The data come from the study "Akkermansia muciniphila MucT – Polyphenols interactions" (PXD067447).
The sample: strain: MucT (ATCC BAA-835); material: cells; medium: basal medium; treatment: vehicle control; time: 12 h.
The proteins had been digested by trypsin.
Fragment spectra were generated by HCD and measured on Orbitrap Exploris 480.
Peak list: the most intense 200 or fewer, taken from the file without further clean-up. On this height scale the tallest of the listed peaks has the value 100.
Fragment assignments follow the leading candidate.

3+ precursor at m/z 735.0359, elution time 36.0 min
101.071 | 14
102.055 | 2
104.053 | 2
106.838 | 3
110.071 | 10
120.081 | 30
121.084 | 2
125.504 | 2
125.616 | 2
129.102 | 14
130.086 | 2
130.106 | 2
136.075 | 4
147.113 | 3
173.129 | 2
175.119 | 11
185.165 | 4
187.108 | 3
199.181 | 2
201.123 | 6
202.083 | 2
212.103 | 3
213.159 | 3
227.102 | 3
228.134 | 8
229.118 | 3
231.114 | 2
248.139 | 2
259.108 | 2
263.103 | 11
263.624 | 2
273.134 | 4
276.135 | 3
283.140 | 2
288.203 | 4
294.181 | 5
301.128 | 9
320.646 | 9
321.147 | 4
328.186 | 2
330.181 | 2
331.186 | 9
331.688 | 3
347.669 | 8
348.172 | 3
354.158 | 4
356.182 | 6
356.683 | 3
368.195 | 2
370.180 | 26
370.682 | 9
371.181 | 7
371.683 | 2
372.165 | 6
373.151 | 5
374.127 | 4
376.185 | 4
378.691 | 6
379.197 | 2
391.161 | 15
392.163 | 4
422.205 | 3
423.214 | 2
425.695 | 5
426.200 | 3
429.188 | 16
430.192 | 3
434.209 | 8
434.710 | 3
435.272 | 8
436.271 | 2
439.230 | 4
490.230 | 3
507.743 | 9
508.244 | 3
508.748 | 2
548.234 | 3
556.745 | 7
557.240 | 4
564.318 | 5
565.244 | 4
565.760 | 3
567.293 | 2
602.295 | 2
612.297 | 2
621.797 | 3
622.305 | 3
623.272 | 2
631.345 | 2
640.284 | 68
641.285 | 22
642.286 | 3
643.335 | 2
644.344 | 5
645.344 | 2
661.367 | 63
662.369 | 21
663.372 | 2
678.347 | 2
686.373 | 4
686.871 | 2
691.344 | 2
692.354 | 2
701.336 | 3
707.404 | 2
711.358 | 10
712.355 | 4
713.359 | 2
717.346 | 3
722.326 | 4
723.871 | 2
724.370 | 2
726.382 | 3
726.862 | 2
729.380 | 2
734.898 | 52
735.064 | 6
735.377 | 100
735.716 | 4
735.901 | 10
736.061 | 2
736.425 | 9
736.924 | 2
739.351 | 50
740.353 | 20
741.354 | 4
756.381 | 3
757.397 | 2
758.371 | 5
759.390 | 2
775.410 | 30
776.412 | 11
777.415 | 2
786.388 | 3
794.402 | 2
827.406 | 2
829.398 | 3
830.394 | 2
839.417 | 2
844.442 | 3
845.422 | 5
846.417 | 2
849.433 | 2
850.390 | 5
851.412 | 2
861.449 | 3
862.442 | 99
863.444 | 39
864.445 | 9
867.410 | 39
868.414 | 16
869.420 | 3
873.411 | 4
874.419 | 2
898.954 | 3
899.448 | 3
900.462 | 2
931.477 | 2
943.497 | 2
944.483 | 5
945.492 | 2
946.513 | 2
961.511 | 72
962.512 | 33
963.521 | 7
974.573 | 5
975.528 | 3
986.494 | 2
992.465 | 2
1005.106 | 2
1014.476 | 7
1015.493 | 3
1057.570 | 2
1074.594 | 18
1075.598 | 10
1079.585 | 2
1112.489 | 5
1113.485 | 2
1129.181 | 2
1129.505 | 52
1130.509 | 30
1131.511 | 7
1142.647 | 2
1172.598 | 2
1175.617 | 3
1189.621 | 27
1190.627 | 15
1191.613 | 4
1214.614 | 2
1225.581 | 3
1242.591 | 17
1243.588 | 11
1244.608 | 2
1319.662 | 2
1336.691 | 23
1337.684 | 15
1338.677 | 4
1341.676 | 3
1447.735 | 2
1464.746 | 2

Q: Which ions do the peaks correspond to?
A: [(101.07, "Q immonium"), (102.06, "E immonium"), (110.07, "H immonium"), (120.08, "F immonium"), (121.08, "F immonium 13C"), (136.08, "Y immonium"), (175.12, "y1+"), (185.17, "internal IV-CO"), (187.11, "internal VS"), (201.12, "internal DI-CO"), (202.08, "internal SN"), (212.10, "internal PN"), (213.16, "internal IV"), (227.10, "internal PE"), (228.13, "internal VQ"), (229.12, "internal DI"), (248.14, "internal QF-CO"), (263.10, "internal FD"), (263.62, "b5++"), (273.13, "a2+"), (276.14, "internal QF"), (288.20, "y2+"), (301.13, "b2+"), (320.65, "b6++"), (321.15, "b6++ 13C"), (328.19, "internal DIV"), (331.19, "y5++"), (331.69, "y5++ 13C"), (354.16, "b3-H2O+"), (368.20, "internal GPNV"), (370.18, "b7++"), (370.68, "b7++ 13C"), (371.18, "b7++ 13C2"), (371.68, "b7++ 13C3"), (372.17, "b3+"), (376.19, "internal FDI"), (391.16, "internal QFD"), (392.16, "internal QFD 13C"), (423.21, "y7-NH3++"), (425.70, "b8-NH3++"), (426.20, "b8-NH3++ 13C"), (429.19, "b4+"), (430.19, "b4+ 13C"), (434.21, "b8++"), (434.71, "b8++ 13C"), (435.27, "y3+"), (436.27, "y3+ 13C"), (439.23, "internal PNVQ"), (490.23, "internal VQFD"), (507.74, "b9++"), (508.24, "b9++ 13C"), (508.75, "b9++ 13C2"), (556.75, "b10-NH3++"), (564.32, "y4+"), (621.80, "b11++"), (622.31, "b11++ 13C"), (640.28, "b6+"), (641.29, "b6+ 13C"), (642.29, "b6+ 13C2"), (644.34, "y5-NH3+"), (645.34, "y5-NH3+ 13C"), (661.37, "y5+"), (662.37, "y5+ 13C"), (663.37, "y5+ 13C2"), (711.36, "a7+"), (712.36, "a7+ 13C"), (713.36, "a7+ 13C2"), (722.33, "b7-NH3+"), (723.87, "y12-H2O++"), (724.37, "y12-NH3++"), (739.35, "b7+"), (740.35, "b7+ 13C"), (741.35, "b7+ 13C2"), (757.40, "y6-H2O+"), (775.41, "y6+"), (776.41, "y6+ 13C"), (777.42, "y6+ 13C2"), (839.42, "a8+"), (845.42, "y7-NH3+"), (850.39, "b8-NH3+"), (862.44, "y7+"), (863.44, "y7+ 13C"), (864.45, "y7+ 13C2"), (867.41, "b8+"), (868.41, "b8+ 13C"), (869.42, "b8+ 13C2"), (943.50, "y8-H2O+"), (944.48, "y8-NH3+"), (945.49, "y8-NH3+ 13C"), (961.51, "y8+"), (962.51, "y8+ 13C"), (963.52, "y8+ 13C2"), (1014.48, "b9+"), (1057.57, "y9-NH3+"), (1074.59, "y9+"), (1075.60, "y9+ 13C"), (1112.49, "b10-NH3+"), (1113.49, "b10-NH3+ 13C"), (1129.51, "b10+"), (1130.51, "b10+ 13C"), (1131.51, "b10+ 13C2"), (1172.60, "y10-NH3+"), (1189.62, "y10+"), (1190.63, "y10+ 13C"), (1242.59, "b11+"), (1243.59, "b11+ 13C"), (1319.66, "y11-NH3+"), (1336.69, "y11+"), (1337.68, "y11+ 13C"), (1338.68, "y11+ 13C2"), (1464.75, "y12+")]

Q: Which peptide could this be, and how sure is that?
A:
* HYAGPNVQFDIVSNPEFLR (99%)